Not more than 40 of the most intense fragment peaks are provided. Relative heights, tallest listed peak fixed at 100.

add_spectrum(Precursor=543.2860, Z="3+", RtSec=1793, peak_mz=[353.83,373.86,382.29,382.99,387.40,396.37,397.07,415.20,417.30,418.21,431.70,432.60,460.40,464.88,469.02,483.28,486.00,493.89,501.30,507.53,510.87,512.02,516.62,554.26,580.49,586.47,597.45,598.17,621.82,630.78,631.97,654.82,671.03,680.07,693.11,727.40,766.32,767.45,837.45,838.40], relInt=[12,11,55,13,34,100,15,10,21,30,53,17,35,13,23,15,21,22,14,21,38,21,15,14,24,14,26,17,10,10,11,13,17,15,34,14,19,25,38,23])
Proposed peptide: IIRVDH[+57.0215]AGEYGANR - tentative / [+57.0215]-IIRVDHAGEYGANR - doubtful
Localization is not certain.
Observed mass: 1626.836 Da
Explained peaks (top candidate):
ion	m/z
b6 2+	396.37
y4	417.30
b7 2+	431.70
b8 2+	460.40
y5 or b5-NH3	580.49
b5	597.45
b13 2+	727.40
y7	766.32
y8	837.45
y8 isotope	838.40

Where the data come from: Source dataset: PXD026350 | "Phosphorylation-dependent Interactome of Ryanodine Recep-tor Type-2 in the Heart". Organism: Mus musculus. Recorded for this sample: material: heart ventricle lysate. The enzyme used for digestion was trypsin. Spectra were acquired by CID fragmentation; the instrument was LTQ Orbitrap Discovery. Fragments were measured at unit resolution, so match them within 0.5 m/z.